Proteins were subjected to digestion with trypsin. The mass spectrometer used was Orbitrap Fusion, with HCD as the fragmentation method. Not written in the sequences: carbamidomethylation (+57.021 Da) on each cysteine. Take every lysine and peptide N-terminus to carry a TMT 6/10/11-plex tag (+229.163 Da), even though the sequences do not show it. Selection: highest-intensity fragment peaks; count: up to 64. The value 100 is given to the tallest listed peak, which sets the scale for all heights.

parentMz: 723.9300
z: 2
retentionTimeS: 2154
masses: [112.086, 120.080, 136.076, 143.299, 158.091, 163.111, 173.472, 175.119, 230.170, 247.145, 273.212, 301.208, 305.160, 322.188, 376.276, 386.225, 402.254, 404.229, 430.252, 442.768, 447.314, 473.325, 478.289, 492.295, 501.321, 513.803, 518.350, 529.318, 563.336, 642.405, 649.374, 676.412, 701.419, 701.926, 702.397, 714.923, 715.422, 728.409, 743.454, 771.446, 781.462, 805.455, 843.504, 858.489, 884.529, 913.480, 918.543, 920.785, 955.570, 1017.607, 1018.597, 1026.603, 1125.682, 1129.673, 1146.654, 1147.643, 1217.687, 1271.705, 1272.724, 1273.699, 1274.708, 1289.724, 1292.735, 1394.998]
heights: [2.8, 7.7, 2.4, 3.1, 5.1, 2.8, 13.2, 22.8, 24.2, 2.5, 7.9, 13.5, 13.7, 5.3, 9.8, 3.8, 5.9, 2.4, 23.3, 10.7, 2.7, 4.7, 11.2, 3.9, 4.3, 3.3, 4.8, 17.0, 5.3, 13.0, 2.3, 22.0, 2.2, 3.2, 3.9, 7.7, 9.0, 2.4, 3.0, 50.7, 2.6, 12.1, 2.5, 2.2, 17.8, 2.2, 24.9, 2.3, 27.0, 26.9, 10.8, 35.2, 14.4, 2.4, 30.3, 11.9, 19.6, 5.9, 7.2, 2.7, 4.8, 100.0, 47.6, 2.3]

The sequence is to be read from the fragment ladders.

For the precursor at m/z 723.9300 in charge state 2+, the neutral mass is 1445.845 Da.

y series, C-terminal end first, starting from the mass of water plus a proton (19.018):
y1 175.119: +156.101 = R
y2 322.188: +147.069 = F
y4 492.295: +170.107 = possibly A + V, or G + L/I
y5 563.336: +71.041 = A
y6 676.412: +113.076 = L/I
y7 805.455: +129.043 = E
y8 918.543: +113.088 = L/I
y9 1017.607: +99.064 = V
y10 1146.654: +129.047 = E
From: last y ion; to: whole peptide (MH+); difference: 300.20 = A with the terminal +229.16

b series, reading in from the N-terminus, initial value a proton (1.007):
b1 301.208: +300.201 = A with the terminal +229.16
b2 430.252: +129.044 = E
b3 529.318: +99.066 = V
b4 642.405: +113.087 = L/I
b5 771.446: +129.041 = E
b6 884.529: +113.083 = L/I
b7 955.570: +71.041 = A
b8 1026.603: +71.033 = A
b9 1125.682: +99.079 = V
Delta mass, final b ion to full peptide (MH+ minus water): 303.16 = possibly F + R

Answer: the peptide is AEVLELAAVFR, with calculated mass 1445.845 Da. The steps do not tell L from I, so the letters chosen there are not shown by the ladders.

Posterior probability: 99%
What each peak is: Imm-R-NH3 at 112.086, Imm-F at 120.080, y1-NH3 at 158.091, y1 at 175.119, whole tag at 230.170, internal VF at 247.145, a1 at 273.212, b1 at 301.208, y2-NH3 at 305.160, y2 at 322.188, a2 at 402.254, y3-NH3 at 404.229, b2 at 430.252, y4 at 492.295, a3 at 501.321, b3 at 529.318, y5 at 563.336, b4 at 642.405, y6 at 676.412, precursor-H2O 2+ at 714.923, precursor-NH3 2+ at 715.422, a5 at 743.454, b5 at 771.446, y7 at 805.455, b6 at 884.529, y8 at 918.543, b7 at 955.570, y9 at 1017.607, b8 at 1026.603, b9 at 1125.682, y10 at 1146.654, b10 at 1272.724